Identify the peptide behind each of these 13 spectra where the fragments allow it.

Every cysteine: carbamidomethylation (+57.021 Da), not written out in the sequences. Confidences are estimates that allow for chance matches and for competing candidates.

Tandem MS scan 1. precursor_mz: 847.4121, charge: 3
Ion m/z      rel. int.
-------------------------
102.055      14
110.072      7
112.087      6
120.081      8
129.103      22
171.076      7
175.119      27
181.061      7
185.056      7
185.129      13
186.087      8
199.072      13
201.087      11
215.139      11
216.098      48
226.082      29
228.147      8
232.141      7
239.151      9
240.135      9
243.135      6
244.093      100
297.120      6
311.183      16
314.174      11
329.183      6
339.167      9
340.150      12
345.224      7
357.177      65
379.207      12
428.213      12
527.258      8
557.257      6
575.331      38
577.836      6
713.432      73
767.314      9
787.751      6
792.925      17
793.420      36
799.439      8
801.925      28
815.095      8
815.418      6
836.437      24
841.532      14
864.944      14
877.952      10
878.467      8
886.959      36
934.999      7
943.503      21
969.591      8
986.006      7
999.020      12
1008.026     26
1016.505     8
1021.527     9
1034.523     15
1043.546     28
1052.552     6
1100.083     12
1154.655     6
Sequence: NELAELTS[Phospho]PTLTRPGSMSPVGFR
Confidence: 80%
Explained peaks: 175.119 [y1], 379.207 [y3], 575.331 [y5], 801.925 [y15(2+)], 244.093 [b2], 357.177 [b3], 428.213 [b4], 557.257 [b5], 1016.505 [y10-H2O], 792.925 [y15-H2O(2+)], 836.437 [y16-H3PO4(2+)], 886.959 [y17-H3PO4(2+)], 943.503 [y18-H3PO4(2+)], 1008.026 [y19-H3PO4(2+)], 1043.546 [y20-H3PO4(2+)], 1100.083 [y21-H3PO4(2+)], 226.082 [b2-H2O], 339.167 [b3-H2O], 340.150 [b3-NH3], 216.098 [a2], 329.183 [a3], 185.129 [internal LA], 201.087 [internal AE], 215.139 [internal LT], 243.135 [internal EL], 311.183 [internal RPG], 314.174 [internal ELA], 102.055 [E immonium], 112.087 [R-NH3 immonium], 120.081 [F immonium]

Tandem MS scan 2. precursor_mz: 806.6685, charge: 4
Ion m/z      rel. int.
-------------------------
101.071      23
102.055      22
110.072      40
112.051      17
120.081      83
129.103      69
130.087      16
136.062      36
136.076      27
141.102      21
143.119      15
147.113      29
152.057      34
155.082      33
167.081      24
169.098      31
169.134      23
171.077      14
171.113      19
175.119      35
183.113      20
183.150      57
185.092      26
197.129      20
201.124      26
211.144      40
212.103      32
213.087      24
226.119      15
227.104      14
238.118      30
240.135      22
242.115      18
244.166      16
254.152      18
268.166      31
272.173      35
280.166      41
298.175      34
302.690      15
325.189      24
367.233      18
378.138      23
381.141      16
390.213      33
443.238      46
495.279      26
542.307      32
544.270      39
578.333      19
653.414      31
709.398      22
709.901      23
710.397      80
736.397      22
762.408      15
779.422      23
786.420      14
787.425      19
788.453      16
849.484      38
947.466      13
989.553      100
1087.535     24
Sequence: no confident match

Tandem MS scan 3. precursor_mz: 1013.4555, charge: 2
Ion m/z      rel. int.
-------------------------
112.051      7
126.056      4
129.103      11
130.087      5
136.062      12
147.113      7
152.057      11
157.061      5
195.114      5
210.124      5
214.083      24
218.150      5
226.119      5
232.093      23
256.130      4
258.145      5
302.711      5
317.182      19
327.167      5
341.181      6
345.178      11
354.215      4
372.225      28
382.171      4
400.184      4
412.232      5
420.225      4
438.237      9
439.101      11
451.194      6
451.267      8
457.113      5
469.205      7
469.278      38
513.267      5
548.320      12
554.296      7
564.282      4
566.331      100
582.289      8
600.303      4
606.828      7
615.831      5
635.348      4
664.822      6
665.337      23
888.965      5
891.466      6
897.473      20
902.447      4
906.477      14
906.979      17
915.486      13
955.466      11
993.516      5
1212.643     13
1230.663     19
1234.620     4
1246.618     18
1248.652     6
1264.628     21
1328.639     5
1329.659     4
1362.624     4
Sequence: none found

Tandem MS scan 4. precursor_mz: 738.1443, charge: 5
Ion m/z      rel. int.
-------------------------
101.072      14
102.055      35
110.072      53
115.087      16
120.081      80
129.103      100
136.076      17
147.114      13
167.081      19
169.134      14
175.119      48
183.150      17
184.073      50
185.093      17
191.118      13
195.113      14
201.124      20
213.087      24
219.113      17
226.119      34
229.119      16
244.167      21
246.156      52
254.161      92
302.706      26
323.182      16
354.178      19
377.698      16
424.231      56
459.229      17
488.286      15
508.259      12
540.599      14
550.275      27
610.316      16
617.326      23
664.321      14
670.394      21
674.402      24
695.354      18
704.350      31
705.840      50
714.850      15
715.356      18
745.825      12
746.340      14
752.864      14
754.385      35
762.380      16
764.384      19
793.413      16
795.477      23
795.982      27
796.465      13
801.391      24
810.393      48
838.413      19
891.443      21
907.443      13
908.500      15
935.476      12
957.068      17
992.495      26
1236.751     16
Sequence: no reliable match

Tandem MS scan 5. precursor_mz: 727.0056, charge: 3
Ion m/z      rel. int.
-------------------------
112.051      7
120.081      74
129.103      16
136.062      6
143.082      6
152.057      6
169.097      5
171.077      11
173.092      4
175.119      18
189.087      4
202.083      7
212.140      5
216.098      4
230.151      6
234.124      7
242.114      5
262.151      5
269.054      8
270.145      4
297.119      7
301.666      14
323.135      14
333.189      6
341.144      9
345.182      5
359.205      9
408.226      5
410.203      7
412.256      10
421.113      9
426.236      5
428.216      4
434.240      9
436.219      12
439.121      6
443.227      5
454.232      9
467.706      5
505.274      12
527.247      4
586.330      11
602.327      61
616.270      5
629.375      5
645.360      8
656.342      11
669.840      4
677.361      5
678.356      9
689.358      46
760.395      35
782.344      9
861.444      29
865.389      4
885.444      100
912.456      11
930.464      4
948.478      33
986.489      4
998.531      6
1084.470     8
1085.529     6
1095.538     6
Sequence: KTS[Phospho]ISANTSNFSTASPATASR
Confidence: 45%
Runners-up: KTSIS[Phospho]ANTSNFSTASPATASR (40%); KT[Phospho]SISANTSNFSTASPATASR (5%)
Explained peaks, taking the likeliest candidate: 175.119 [y1], 262.151 [y2], 333.189 [y3], 434.240 [y4], 505.274 [y5], 602.327 [y6], 301.666 [y6(2+)], 689.358 [y7], 345.182 [y7(2+)], 760.395 [y8], 861.444 [y9], 948.478 [y10], 1095.538 [y11], 230.151 [b2], 782.344 [b7], 1084.470 [b10], 616.270 [b11(2+)], 930.464 [y10-H2O], 212.140 [b2-H2O], 412.256 [b4-H3PO4], 865.389 [b8-H2O], 986.489 [b10-H3PO4], 169.097 [internal PA], 171.077 [internal TS-H2O], 173.092 [internal TA], 189.087 [internal TS], 202.083 [internal SN], 216.098 [internal NT], 269.054 [internal TS[Phospho]], 270.145 [internal PAT], 428.216 [internal PATAS], 120.081 [F immonium]

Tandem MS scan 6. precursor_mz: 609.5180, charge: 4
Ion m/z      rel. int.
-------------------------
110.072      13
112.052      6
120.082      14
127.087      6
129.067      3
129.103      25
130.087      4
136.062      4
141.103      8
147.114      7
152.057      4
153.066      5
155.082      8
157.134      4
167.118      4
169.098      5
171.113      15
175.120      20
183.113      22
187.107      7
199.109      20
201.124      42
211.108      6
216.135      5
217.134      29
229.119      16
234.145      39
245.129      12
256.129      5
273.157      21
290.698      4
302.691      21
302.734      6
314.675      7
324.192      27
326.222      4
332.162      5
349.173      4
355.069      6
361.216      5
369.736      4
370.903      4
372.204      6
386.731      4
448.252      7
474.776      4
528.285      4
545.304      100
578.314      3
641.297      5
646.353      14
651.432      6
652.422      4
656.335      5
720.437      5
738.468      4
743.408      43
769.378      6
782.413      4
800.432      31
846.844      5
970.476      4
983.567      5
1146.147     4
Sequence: unknown

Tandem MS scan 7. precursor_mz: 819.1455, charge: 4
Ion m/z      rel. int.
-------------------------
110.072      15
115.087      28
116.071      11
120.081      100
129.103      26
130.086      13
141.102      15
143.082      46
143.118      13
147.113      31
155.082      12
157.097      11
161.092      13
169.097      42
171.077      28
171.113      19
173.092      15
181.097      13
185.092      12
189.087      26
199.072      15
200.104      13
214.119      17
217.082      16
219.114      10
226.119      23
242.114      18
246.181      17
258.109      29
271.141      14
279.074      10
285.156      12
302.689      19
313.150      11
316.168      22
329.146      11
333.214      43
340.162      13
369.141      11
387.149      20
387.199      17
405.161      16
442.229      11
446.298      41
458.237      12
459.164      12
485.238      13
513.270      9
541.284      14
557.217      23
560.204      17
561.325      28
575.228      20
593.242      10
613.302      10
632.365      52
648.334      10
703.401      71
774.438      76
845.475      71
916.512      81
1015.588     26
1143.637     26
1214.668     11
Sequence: not identified

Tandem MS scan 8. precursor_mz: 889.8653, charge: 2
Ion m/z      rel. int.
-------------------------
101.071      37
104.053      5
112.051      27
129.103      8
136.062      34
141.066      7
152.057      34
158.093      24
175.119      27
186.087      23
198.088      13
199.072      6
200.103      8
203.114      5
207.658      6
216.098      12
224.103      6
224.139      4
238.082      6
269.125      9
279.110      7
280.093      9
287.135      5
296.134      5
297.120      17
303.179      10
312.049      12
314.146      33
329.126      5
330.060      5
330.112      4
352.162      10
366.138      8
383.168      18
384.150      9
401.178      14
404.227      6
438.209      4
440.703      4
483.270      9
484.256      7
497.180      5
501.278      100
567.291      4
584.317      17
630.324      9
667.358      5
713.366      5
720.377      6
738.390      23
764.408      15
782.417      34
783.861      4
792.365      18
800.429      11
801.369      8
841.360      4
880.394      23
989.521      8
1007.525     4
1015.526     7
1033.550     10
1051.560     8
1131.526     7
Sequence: NAQSMSS[Phospho]LPTT[Phospho]PTQR
Confidence: 50%
Runners-up: NAQSMS[Phospho]SLPTT[Phospho]PTQR (40%)
Explained peaks, taking the likeliest candidate: 175.119 [y1], 303.179 [y2], 404.227 [y3], 501.278 [y4], 880.394 [y7], 440.703 [y7(2+)], 186.087 [b2], 314.146 [b3], 401.178 [b4], 483.270 [y4-H2O], 484.256 [y4-NH3], 584.317 [y5-H3PO4], 782.417 [y7-H3PO4], 783.861 [y14-H3PO4(2+)], 296.134 [b3-H2O], 297.120 [b3-NH3], 383.168 [b4-H2O], 384.150 [b4-NH3], 158.093 [a2], 198.088 [internal QS-H2O], 200.103 [internal AQ], 216.098 [internal QS], 269.125 [internal AQS-H2O], 287.135 [internal AQS], 101.071 [Q immonium], 104.053 [M immonium]

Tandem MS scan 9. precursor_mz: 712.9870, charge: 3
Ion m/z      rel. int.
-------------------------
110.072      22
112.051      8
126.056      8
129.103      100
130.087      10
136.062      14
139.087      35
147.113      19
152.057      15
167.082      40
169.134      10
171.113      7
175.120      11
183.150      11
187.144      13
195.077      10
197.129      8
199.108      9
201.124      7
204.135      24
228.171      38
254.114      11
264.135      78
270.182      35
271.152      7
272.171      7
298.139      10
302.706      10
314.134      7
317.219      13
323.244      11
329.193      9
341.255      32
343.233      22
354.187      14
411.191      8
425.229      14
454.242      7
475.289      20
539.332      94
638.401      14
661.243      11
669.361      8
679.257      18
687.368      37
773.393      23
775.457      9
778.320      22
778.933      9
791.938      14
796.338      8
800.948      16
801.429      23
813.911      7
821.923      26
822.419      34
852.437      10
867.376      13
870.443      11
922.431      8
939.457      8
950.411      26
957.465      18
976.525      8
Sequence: unknown

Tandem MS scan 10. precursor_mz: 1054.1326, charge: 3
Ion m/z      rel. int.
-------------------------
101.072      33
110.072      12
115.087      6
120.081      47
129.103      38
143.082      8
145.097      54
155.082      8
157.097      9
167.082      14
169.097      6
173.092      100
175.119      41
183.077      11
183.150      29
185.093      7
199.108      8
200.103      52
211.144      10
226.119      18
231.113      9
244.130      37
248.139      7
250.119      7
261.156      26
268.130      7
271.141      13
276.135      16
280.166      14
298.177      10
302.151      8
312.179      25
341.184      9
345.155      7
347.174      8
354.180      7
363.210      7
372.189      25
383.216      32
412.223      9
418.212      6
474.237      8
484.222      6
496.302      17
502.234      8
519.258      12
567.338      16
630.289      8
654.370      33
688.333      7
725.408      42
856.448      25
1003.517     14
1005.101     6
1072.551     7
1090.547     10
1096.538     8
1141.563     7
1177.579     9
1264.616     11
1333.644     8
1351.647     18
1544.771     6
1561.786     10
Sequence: TAAQFSVS[Phospho]PSTFQS[Phospho]PISSSSFMASALAHR
Confidence: 60%
Runners-up: TAAQFSVSPS[Phospho]TFQS[Phospho]PISSSSFMASALAHR (10%); TAAQFSVS[Phospho]PS[Phospho]TFQSPISSSSFMASALAHR (10%)
Explained peaks, taking the likeliest candidate: 175.119 [y1], 312.179 [y2], 383.216 [y3], 496.302 [y4], 567.338 [y5], 654.370 [y6], 725.408 [y7], 363.210 [y7(2+)], 856.448 [y8], 1003.517 [y9], 1090.547 [y10], 1177.579 [y11], 1264.616 [y12], 1351.647 [y13], 1561.786 [y15], 173.092 [b2], 244.130 [b3], 372.189 [b4], 519.258 [b5], 1333.644 [y13-H2O], 1544.771 [y15-NH3], 155.082 [b2-H2O], 226.119 [b3-H2O], 354.180 [b4-H2O], 502.234 [b5-NH3], 688.333 [b7-NH3], 145.097 [a2], 115.087 [internal AA-CO], 143.082 [internal AA], 157.097 [internal PS-CO], 167.082 [internal PS-H2O], 183.150 [internal PI-CO], 185.093 [internal PS], 200.103 [internal AQ], 211.144 [internal PI], 248.139 [internal QF-CO], 271.141 [internal AAQ], 276.135 [internal QF], 280.166 [internal PIS-H2O], 298.177 [internal PIS], 347.174 [internal AQF], 418.212 [internal AAQF], 101.072 [Q immonium], 110.072 [H immonium], 120.081 [F immonium]

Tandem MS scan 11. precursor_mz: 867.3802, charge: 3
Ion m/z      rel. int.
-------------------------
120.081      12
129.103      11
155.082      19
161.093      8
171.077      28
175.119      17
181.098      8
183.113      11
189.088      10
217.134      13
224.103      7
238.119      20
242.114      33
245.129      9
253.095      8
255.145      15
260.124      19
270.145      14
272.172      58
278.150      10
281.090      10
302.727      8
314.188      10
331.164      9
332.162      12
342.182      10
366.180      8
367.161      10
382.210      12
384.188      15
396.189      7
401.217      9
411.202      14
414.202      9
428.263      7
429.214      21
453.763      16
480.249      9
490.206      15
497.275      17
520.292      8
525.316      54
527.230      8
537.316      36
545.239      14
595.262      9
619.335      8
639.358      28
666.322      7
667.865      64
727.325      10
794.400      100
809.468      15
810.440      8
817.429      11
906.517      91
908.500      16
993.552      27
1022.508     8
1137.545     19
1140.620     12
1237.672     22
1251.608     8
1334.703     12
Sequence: TSAATMSS[Phospho]NPGT[Phospho]PPFSPGLNPGVPR
Confidence: 25%
Runners-up: TSAATMS[Phospho]S[Phospho]NPGTPPFSPGLNPGVPR (20%); TSAAT[Phospho]MSS[Phospho]NPGTPPFSPGLNPGVPR (20%); TSAATMS[Phospho]SNPGT[Phospho]PPFSPGLNPGVPR (15%)
Explained peaks, taking the likeliest candidate: 175.119 [y1], 272.172 [y2], 428.263 [y4], 525.316 [y5], 639.358 [y6], 809.468 [y8], 906.517 [y9], 453.763 [y9(2+)], 993.552 [y10], 497.275 [y10(2+)], 1140.620 [y11], 1237.672 [y12], 619.335 [y12(2+)], 667.865 [y13(2+)], 189.088 [b2], 260.124 [b3], 331.164 [b4], 255.145 [y2-NH3], 171.077 [b2-H2O], 242.114 [b3-H2O], 414.202 [b5-H2O], 545.239 [b6-H2O], 161.093 [a2], 155.082 [internal PG], 217.134 [internal PF-CO], 245.129 [internal PF], 332.162 [internal PFS], 342.182 [internal PPF], 382.210 [internal PGLN], 429.214 [internal PPFS], 120.081 [F immonium]

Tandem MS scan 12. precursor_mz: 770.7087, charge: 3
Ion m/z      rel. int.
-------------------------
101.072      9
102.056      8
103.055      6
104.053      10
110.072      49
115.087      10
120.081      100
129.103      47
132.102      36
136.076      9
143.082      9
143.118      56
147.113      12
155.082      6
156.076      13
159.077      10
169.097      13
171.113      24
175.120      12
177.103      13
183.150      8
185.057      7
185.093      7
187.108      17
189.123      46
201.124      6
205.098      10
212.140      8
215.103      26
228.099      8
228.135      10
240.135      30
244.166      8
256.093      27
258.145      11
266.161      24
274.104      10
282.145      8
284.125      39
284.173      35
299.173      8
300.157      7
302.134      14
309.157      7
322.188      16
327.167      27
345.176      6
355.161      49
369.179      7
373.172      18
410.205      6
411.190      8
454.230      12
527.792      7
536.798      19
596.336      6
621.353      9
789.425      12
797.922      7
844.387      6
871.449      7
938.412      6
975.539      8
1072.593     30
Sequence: not identified

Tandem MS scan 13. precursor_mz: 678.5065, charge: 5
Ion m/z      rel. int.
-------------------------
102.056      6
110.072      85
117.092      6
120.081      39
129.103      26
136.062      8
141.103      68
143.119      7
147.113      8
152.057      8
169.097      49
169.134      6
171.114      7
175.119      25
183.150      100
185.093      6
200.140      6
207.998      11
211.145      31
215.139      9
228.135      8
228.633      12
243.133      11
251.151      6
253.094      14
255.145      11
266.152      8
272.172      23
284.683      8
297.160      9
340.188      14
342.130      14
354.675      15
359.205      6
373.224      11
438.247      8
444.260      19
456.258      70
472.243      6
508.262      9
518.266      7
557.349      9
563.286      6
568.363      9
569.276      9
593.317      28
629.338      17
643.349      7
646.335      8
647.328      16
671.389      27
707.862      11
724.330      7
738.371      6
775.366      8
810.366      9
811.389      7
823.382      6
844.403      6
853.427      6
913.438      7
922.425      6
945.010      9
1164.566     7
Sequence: unknown

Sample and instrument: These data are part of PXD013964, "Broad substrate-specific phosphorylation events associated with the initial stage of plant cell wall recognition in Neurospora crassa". The analysed material came from Neurospora crassa. The study asks how Neurospora crassa changes protein phosphorylation in the first minutes after sensing plant cell wall-related sugars. Sucrose-grown wild-type mycelium was starved briefly, then shifted for 2 min to D-galacturonic acid plus L-rhamnose, D-glucose, D-xylose, cellobiose or glucomannodextrins, or kept for 1 h without carbon, with 4 biological replicates. Global proteome and IMAC-enriched phosphoproteome were measured label-free. Instrument = Q Exactive.